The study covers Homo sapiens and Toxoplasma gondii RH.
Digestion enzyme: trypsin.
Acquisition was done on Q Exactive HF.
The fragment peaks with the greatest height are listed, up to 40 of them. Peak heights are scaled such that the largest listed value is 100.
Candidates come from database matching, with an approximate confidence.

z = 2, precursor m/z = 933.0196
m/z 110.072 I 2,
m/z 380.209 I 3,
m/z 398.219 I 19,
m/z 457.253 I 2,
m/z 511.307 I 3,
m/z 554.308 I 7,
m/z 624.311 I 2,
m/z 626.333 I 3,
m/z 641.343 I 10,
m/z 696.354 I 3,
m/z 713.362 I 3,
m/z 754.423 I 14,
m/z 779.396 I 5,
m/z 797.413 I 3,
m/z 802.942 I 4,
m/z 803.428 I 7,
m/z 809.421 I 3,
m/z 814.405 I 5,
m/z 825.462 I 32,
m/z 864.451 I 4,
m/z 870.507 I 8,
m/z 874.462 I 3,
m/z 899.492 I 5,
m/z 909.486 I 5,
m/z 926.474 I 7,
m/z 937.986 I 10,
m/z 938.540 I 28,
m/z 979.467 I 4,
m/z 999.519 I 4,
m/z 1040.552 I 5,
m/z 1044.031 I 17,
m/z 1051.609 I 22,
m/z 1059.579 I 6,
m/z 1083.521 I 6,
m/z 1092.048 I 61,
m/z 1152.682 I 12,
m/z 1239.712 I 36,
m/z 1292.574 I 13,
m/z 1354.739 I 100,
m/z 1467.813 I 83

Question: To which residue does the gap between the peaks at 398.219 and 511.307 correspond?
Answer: A gap of 113.088 fits leucine or isoleucine (L/I), residue mass 113.084.

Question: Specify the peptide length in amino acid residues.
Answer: Residue count: 17.

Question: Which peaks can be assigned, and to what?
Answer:
110.072 → immonium H
380.209 → b3-H2O+
398.219 → b3+
457.253 → y4+
511.307 → b4+
554.308 → y5+
624.311 → y6-NH3+
626.333 → b5+
641.343 → y6+
713.362 → b6+
754.423 → y7+
802.942 → y15++
814.405 → b7+
825.462 → y8+
909.486 → b8-H2O+
938.540 → y9+
1152.682 → y11+
1239.712 → y12+
1354.739 → y13+
1467.813 → y14+

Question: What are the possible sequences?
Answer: LFHLDSTLLALSPNAPR - 99%

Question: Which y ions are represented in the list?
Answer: y4, y5, y6, y7, y8, y9, y11, y12, y13, y14 and y15.

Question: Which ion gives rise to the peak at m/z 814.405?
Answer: m/z 814.405 represents b7+, namely the first 7 residues (LFHLDST), charge 1+.